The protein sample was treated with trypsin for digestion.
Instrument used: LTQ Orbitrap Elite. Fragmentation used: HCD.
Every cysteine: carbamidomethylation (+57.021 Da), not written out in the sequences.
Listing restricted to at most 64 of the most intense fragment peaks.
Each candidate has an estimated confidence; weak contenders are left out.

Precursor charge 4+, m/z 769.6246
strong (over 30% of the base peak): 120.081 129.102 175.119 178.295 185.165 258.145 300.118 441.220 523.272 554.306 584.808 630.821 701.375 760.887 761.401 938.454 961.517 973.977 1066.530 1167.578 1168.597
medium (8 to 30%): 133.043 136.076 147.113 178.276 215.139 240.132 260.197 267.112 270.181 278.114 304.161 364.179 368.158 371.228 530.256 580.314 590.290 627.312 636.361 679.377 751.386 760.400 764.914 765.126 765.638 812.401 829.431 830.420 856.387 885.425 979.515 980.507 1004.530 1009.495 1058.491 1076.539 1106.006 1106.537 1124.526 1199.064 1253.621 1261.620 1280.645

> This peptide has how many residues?
28 residues long.

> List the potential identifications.
VLTEHVADAELEPRGEEAAGGDQFIHER
How sure: 99%

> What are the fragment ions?
175.119 is y1 | 304.161 is y2 | 441.220 is y3 | 554.306 is y4 | 701.375 is y5 | 829.431 is y6 | 1058.491 is y9 | 590.290 is y16+++ | 1199.064 is y22++ | 580.314 is b5 | 679.377 is b6 | 938.454 is b17++ | 973.977 is b18++ | 1009.495 is b19++ | 1066.530 is b21++ | 812.401 is y6-NH3 | 185.165 is a2 | 765.126 is precursor-H2O++++ | 368.158 is int(TEH) | 120.081 is imm F

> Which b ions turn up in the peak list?
b5, b6, b17, b18, b19 and b21.

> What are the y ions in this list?
y1, y2, y3, y4, y5, y6, y9, y16 and y22.

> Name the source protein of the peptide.
5-hydroxymethyl-dUMP N-hydrolase (Dnph1, Q80VJ3), residues 41 to 68.